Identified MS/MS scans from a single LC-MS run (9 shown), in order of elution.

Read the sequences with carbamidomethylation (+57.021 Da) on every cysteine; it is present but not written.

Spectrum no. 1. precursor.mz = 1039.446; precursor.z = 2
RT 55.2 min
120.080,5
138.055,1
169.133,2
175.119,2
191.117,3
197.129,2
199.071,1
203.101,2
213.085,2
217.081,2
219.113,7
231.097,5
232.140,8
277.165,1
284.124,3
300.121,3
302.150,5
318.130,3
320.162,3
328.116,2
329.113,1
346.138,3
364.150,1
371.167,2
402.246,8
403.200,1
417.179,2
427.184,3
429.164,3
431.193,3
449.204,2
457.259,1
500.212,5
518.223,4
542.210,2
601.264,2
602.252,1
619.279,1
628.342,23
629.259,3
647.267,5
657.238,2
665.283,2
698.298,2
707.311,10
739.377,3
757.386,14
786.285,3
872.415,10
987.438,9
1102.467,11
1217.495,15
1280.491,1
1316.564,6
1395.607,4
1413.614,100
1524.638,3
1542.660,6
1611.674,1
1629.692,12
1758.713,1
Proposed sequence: FATESEPVDDDDEPEGIGR
Confidence: firm, 99%
Cleavages seen: 15 of 18
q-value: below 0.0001
Stretches of unproven order: F1-A2, P14-E15, G16-I17
Peak annotations:
m/z 120.08: immonium F
m/z 169.13: PV-CO internal
m/z 175.12: y1
m/z 191.12: a2
m/z 197.13: PV internal
m/z 199.07: ES-H2O internal
m/z 203.10: TE-CO internal
m/z 213.09: TE-H2O internal
m/z 217.08: ES internal
m/z 219.11: b2
m/z 231.10: TE internal
m/z 232.14: y2
m/z 284.12: PEG internal
m/z 300.12: TES-H2O internal
m/z 302.15: b3-H2O
m/z 318.13: TES internal
m/z 320.16: b3
m/z 402.25: y4
m/z 427.18: PVDD internal
m/z 431.19: b4-H2O
m/z 449.20: b4
m/z 518.22: b5-H2O
m/z 542.21: PVDDD internal
m/z 628.34: y6
m/z 647.27: b6-H2O
m/z 657.24: PVDDDD internal
m/z 665.28: b6
m/z 698.30: y13-H2O²⁺
m/z 707.31: y13²⁺
m/z 739.38: y7-H2O
m/z 757.39: y7
m/z 872.42: y8
m/z 987.44: y9
m/z 1102.47: y10
m/z 1217.50: y11
m/z 1316.56: y12
m/z 1395.61: y13-H2O
m/z 1413.61: y13
m/z 1524.64: y14-H2O
m/z 1542.66: y14
m/z 1611.67: y15-H2O
m/z 1629.69: y15

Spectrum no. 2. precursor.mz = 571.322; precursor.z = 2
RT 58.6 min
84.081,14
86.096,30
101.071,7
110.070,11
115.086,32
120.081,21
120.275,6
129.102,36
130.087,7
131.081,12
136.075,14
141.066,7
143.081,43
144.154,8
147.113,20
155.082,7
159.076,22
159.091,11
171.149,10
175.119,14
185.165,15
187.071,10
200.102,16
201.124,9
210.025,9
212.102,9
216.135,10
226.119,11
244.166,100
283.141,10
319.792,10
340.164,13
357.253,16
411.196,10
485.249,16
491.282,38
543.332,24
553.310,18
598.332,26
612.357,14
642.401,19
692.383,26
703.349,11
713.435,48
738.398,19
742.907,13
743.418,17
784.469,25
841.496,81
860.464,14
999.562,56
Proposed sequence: AAGTGAAVWLPK
Confidence: firm, 99%
Cleavages seen: 10 of 11
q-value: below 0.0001
Stretches of unproven order: none
Peak annotations:
m/z 84.08: immonium K-NH3
m/z 86.10: immonium L/I
m/z 115.09: a2
m/z 129.10: y1-H2O
m/z 130.09: y1-NH3
m/z 131.08: GT-CO internal
m/z 141.07: GT-H2O internal
m/z 143.08: b2
m/z 147.11: y1
m/z 159.08: GT internal
m/z 159.09: immonium W
m/z 200.10: b3
m/z 244.17: y2
m/z 283.14: b4-H2O
m/z 340.16: b5-H2O
m/z 357.25: y3
m/z 411.20: b6-H2O
m/z 491.28: y10-H2O²⁺
m/z 543.33: y4
m/z 642.40: y5
m/z 713.44: y6
m/z 784.47: y7
m/z 841.50: y8
m/z 999.56: y10

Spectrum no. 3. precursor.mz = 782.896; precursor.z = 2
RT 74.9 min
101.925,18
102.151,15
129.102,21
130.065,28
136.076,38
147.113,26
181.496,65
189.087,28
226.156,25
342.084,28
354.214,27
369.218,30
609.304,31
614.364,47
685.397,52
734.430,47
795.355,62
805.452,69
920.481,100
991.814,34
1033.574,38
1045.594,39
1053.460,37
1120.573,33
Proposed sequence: LSDESIDAPVSYLR
Confidence: good, 90%
Cleavages seen: 4 of 13
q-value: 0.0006
Stretches of unproven order: L1-S5, P9-R14
Peak annotations:
m/z 136.08: immonium Y
m/z 734.43: y6
m/z 805.45: y7
m/z 920.48: y8
m/z 1033.57: y9

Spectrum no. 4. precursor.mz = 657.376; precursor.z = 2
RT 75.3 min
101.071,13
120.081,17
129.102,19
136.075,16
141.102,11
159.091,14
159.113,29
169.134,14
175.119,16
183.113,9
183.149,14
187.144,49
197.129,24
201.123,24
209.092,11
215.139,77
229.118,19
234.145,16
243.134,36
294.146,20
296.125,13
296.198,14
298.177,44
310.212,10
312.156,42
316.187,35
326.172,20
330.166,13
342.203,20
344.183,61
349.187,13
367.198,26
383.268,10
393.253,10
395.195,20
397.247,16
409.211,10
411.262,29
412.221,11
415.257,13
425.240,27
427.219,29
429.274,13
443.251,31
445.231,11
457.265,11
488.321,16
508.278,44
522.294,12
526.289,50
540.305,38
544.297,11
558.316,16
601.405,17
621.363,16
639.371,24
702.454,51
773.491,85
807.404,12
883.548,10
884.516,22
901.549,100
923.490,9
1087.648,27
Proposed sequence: EPSVQATISILR
Confidence: firm, 99%
Cleavages seen: 7 of 11
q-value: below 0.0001
Stretches of unproven order: E1-P2, S3-V4, S9-L11
Peak annotations:
m/z 101.07: immonium Q
m/z 175.12: y1
m/z 209.09: b2-H2O
m/z 296.13: b3-H2O
m/z 395.20: b4-H2O
m/z 412.22: PSVQ internal
m/z 415.26: TISI internal
m/z 488.32: y4
m/z 601.41: y5
m/z 702.45: y6
m/z 773.49: y7
m/z 884.52: y8-NH3
m/z 901.55: y8
m/z 1087.65: y10

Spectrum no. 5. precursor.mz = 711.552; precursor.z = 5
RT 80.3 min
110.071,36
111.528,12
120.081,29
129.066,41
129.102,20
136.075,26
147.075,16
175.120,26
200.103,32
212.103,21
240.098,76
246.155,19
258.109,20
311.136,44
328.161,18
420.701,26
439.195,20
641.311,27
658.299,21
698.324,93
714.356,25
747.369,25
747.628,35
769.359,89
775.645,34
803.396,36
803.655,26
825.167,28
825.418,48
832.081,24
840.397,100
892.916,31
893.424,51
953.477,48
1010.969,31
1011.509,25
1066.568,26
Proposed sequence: EQAQLNQHLTELQHVGEEASSSALLAAGHEEAR
Confidence: good, 90%
Cleavages seen: 11 of 32
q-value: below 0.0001
Stretches of unproven order: E1-Q2, A3-Q13, H14-V15, G16-A23, H29-E31
Peak annotations:
m/z 110.07: immonium H
m/z 129.07: AG internal
m/z 175.12: y1
m/z 200.10: QA internal
m/z 240.10: b2-H2O
m/z 246.16: y2
m/z 258.11: b2
m/z 311.14: b3-H2O
m/z 328.16: QAQ internal
m/z 420.70: y8²⁺
m/z 439.20: b4-H2O
m/z 641.31: y5
m/z 698.32: y6
m/z 769.36: y7
m/z 840.40: y8
m/z 892.92: y18²⁺
m/z 893.42: y18²⁺ 13C
m/z 953.48: y9
m/z 1010.97: y20²⁺
m/z 1066.57: y10

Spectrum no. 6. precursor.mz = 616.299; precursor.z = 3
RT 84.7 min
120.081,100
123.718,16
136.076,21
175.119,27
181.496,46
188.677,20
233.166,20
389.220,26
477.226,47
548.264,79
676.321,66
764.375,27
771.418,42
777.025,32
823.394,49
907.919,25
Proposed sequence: FLQYETELFQACAAR
Confidence: good, 90%
Cleavages seen: 6 of 14
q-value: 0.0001
Stretches of unproven order: F1-Q3, Y4-L8, C12-A14
Peak annotations:
m/z 120.08: immonium F
m/z 136.08: immonium Y
m/z 175.12: y1
m/z 233.17: a2
m/z 389.22: b3
m/z 477.23: y4
m/z 548.26: y5
m/z 676.32: y6
m/z 823.39: y7

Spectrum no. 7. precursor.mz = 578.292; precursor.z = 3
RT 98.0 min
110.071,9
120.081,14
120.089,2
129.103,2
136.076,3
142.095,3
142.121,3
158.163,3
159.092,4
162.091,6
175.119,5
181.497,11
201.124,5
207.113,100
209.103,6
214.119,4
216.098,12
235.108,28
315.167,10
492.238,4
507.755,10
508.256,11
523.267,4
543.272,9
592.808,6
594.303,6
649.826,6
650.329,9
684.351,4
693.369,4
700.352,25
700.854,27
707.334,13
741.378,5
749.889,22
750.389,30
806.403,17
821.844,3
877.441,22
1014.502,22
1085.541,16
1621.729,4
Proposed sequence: SFVTNVAHAVQSMWR
Confidence: firm, 99%
Cleavages seen: 11 of 14
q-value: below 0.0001
Stretches of unproven order: S1-F2, Q11-S12, M13-W14
Peak annotations:
m/z 110.07: immonium H
m/z 120.08: immonium F
m/z 159.09: immonium W
m/z 175.12: y1
m/z 201.12: VT internal
m/z 207.11: a2
m/z 209.10: AH internal
m/z 214.12: NV internal
m/z 216.10: TN internal
m/z 235.11: b2
m/z 315.17: VTN internal
m/z 492.24: y3
m/z 507.76: y8²⁺
m/z 508.26: y8²⁺ 13C
m/z 543.27: y9²⁺
m/z 592.81: y10²⁺
m/z 649.83: y11²⁺
m/z 650.33: y11²⁺ 13C
m/z 700.35: y12²⁺
m/z 700.85: y12²⁺ 13C
m/z 707.33: y5
m/z 741.38: y13-NH3²⁺
m/z 749.89: y13²⁺
m/z 750.39: y13²⁺ 13C
m/z 806.40: y6
m/z 877.44: y7
m/z 1014.50: y8
m/z 1085.54: y9

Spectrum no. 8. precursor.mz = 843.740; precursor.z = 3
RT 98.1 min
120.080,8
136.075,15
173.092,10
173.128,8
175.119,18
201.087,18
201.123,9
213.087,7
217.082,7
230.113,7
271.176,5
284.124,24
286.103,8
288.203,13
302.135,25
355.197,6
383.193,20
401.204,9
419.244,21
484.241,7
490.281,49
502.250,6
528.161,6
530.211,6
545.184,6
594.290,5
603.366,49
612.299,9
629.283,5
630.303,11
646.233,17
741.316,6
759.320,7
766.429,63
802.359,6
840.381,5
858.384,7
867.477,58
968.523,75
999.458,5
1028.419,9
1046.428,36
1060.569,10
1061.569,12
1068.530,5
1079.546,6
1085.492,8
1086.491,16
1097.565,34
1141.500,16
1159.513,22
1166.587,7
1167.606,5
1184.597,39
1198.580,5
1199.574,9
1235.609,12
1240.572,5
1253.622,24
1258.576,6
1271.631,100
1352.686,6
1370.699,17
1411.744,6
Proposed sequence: AETVTQGDEDLVSSETTYIAMLR
Confidence: firm, 99%
Cleavages seen: 18 of 22
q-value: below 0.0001
Stretches of unproven order: A1-E2, Q6-D8, E9-D10
Peak annotations:
m/z 136.08: immonium Y
m/z 173.09: a2
m/z 173.13: TV-CO internal
m/z 175.12: y1
m/z 201.09: b2
m/z 201.12: TV internal
m/z 217.08: SE internal
m/z 230.11: TQ internal
m/z 271.18: y2-NH3
m/z 284.12: b3-H2O
m/z 288.20: y2
m/z 302.14: b3
m/z 383.19: b4-H2O
m/z 401.20: b4
m/z 419.24: y3
m/z 484.24: b5-H2O
m/z 490.28: y4
m/z 502.25: b5
m/z 603.37: y5
m/z 612.30: b6-H2O
m/z 766.43: y6
m/z 802.36: b8
m/z 867.48: y7
m/z 968.52: y8
m/z 1028.42: b10-H2O
m/z 1046.43: b10
m/z 1097.57: y9
m/z 1141.50: b11-H2O
m/z 1159.51: b11
m/z 1166.59: y10-H2O
m/z 1184.60: y10
m/z 1240.57: b12-H2O
m/z 1253.62: y11-H2O
m/z 1258.58: b12
m/z 1271.63: y11
m/z 1352.69: y12-H2O
m/z 1370.70: y12

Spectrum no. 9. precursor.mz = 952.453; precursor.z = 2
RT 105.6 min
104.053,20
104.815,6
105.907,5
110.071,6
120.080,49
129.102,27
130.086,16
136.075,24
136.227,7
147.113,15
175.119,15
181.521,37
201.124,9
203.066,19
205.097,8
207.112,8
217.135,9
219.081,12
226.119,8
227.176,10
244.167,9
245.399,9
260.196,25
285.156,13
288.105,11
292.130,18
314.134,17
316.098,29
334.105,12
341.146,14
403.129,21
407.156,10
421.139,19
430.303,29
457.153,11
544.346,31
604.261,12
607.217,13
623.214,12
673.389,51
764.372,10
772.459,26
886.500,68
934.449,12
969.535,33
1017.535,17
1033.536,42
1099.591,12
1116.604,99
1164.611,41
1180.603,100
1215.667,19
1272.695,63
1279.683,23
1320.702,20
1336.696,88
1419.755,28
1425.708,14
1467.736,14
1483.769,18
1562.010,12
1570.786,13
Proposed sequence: DSMSFGVFM[+15.9949]NVENGLLK
Confidence: firm, 99%
Cleavages seen: 14 of 16
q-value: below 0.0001
Stretches of unproven order: D1-S2, G14-L15
Peak annotations:
m/z 104.05: immonium M
m/z 120.08: immonium F
m/z 129.10: y1-H2O
m/z 130.09: y1-NH3
m/z 147.11: y1
m/z 203.07: b2
m/z 205.10: FG internal
m/z 219.08: SM internal
m/z 227.18: LL internal
m/z 260.20: y2
m/z 285.16: NGL internal
m/z 292.13: SFG internal
m/z 316.10: b3-H2O
m/z 334.11: b3
m/z 403.13: b4-H2O
m/z 421.14: b4
m/z 430.30: y4
m/z 544.35: y5
m/z 607.22: b6-H2O
m/z 673.39: y6
m/z 772.46: y7
m/z 886.50: y8
m/z 969.54: y9-CH4SO
m/z 1033.54: y9
m/z 1116.60: y10-CH4SO
m/z 1180.60: y10
m/z 1215.67: y11-CH4SO
m/z 1272.70: y12-CH4SO
m/z 1279.68: y11
m/z 1336.70: y12
m/z 1483.77: y13
m/z 1570.79: y14

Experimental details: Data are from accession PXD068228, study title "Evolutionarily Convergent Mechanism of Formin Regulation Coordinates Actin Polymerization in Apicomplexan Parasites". Material from Toxoplasma gondii ME49 was analysed. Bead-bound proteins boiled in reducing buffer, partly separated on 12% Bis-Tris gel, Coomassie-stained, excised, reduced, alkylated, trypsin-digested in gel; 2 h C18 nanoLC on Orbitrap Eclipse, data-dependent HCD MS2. Experimental condition: strain: ME49; extract: in-gel tryptic digest. Peptides were generated by digestion with trypsin. Acquisition was done on Orbitrap Eclipse.